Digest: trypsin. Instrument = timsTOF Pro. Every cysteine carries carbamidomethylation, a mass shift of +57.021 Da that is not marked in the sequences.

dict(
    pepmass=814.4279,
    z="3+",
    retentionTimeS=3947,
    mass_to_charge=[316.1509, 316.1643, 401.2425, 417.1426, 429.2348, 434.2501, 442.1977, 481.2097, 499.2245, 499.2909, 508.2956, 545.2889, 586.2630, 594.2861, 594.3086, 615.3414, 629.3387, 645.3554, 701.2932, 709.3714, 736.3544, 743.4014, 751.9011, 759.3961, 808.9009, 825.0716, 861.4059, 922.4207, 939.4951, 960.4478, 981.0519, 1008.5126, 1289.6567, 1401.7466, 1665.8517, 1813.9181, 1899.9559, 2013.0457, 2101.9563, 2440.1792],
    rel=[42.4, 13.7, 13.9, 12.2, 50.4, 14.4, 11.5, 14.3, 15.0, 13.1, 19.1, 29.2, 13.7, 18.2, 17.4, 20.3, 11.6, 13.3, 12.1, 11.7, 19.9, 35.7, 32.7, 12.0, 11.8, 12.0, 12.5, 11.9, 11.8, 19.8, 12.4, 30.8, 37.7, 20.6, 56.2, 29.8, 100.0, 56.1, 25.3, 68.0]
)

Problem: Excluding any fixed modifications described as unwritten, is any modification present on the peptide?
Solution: No, there is none to report.

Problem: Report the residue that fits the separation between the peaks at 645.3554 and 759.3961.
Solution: Spacing 114.0407 -> asparagine (N), residue mass 114.0429.

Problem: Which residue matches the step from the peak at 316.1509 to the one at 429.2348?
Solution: The distance between the peaks is 113.0839, which fits the residue mass of leucine or isoleucine (L/I), 113.0841.

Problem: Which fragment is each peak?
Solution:
m/z 316.1509: b3
m/z 401.2425: a4
m/z 429.2348: b4
m/z 508.2956: y4
m/z 645.3554: y5
m/z 751.9011: y13^2+
m/z 759.3961: y6
m/z 939.4951: b8
m/z 1401.7466: y12
m/z 1665.8517: y14
m/z 1899.9559: y16
m/z 2013.0457: y17

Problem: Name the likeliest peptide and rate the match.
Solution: VTDILSFYTLPSTIMNHPVHR
P(correct): 99%

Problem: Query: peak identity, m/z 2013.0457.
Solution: m/z 2013.0457 is identified as y17, representing the last 17 residues (LSFYTLPSTIMNHPVHR), charge 1+.

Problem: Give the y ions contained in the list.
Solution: y4, y5, y6, y12, y13, y14, y16 and y17.

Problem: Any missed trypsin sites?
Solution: None.

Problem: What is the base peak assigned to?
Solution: That's y16 at m/z 1899.9559, in other words the last 16 residues (SFYTLPSTIMNHPVHR), charge 1+.